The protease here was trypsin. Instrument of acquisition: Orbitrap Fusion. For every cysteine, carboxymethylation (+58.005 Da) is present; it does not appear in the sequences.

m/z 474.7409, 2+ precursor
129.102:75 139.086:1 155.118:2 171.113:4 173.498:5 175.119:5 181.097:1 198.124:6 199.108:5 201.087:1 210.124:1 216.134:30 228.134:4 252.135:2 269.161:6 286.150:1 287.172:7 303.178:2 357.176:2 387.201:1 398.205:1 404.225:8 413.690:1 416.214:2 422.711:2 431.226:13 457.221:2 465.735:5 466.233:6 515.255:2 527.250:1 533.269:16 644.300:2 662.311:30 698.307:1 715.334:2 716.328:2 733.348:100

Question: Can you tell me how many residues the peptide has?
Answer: 8 residues.

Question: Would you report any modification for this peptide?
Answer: No.

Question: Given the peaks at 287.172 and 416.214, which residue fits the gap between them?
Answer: The distance between the peaks is 129.042, which fits the residue mass of glutamate (E), 129.043.

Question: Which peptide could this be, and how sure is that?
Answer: SKAEETQR, 99%

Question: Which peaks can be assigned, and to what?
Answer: y1 (175.119) | y2 (303.178) | y3 (404.225) | y4 (533.269) | y5 (662.311) | y6 (733.348) | y7++ (431.226) | b2 (216.134) | b3 (287.172) | b4 (416.214) | y2-NH3 (286.150) | y3-NH3 (387.201) | y4-H2O (515.255) | y5-H2O (644.300) | y6-H2O (715.334) | y6-NH3 (716.328) | y7-NH3++ (422.711) | b2-H2O (198.124) | b2-NH3 (199.108) | b3-H2O (269.161) | b4-H2O (398.205) | b5-H2O (527.250) | precursor-H2O++ (465.735) | int AE (201.087) | precursor-H2O++ isotope (466.233)

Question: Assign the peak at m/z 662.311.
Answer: Identity of m/z 662.311: y5 - the last 5 residues (EETQR), charge 1+.

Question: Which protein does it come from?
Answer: Myosin-7 (MYH7, P79293), residues 1261 to 1268 (not unique: other genes encoding it, 15).

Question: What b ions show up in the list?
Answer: b2, b3 and b4.

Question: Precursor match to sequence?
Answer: Using the theoretical m/z of 474.7409, one obtains an error of 0.0 ppm.